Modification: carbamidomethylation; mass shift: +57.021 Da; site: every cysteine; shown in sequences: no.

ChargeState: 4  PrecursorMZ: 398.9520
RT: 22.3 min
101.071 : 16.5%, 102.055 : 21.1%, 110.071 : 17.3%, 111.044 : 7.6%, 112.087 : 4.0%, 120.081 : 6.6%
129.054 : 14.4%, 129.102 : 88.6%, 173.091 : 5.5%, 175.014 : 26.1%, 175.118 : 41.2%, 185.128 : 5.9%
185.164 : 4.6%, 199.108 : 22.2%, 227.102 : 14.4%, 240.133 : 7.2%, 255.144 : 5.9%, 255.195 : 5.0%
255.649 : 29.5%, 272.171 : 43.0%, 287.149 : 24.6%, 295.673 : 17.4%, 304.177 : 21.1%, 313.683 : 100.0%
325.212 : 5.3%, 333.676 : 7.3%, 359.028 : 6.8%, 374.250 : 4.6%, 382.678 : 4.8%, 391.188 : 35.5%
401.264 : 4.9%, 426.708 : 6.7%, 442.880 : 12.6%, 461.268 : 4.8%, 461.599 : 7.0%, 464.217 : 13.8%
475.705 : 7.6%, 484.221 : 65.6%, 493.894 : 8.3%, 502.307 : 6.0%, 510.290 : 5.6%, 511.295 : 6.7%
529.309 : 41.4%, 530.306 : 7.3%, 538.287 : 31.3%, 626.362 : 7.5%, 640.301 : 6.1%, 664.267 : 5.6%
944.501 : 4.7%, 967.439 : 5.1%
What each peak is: 175.118 -> y1 +R | 272.171 -> y2 +P | 529.309 -> y4 +EK | 626.362 -> y5 +P | 313.683 -> y5^2 | 304.177 -> b2 +FR | 538.287 -> b4 +PH | 333.676 -> b5^2 +Q | 391.188 -> b6^2 +D | 426.708 -> b7^2 +A | 967.439 -> b8 +D | 484.221 -> b8^2 | 255.144 -> y2-17 | 511.295 -> y4-18 | 287.149 -> b2-17 | 382.678 -> b6-17^2 | 475.705 -> b8-17^2 | 510.290 -> a4 | 199.108 -> int. PE-28 | 227.102 -> int. PE | 664.267 -> int. PHQDAD | 101.071 -> immonium Q | 102.055 -> immonium E | 110.071 -> immonium H | 112.087 -> immonium R-17 | 120.081 -> immonium F
Possible peptides: {"FRPHQDADPEKPR": "99%"}
Share of listed intensity explained: 65%
Bond coverage: 9 of 12
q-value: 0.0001
Protein match: Cell surface hyaluronidase (Cemip2, Q5FWI3)
Residues: 757-769
Precursor neutral mass: 1591.779 Da
Order not fixed by the main ion series: F1-R2, P3-H4, E10-K11

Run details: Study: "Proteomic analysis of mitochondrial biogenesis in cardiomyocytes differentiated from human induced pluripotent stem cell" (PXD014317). Species listed for the study: Homo sapiens and Mus musculus. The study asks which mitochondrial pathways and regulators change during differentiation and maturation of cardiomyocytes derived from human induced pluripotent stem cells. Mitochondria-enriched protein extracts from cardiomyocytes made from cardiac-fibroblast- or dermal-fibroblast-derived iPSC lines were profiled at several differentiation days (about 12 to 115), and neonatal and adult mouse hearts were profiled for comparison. The sample: material: heart; time: neonatal (postnatal day 1); extract: mitochondria-enriched protein extract. The digest was prepared with trypsin. Mass spectrometer used: Q Exactive.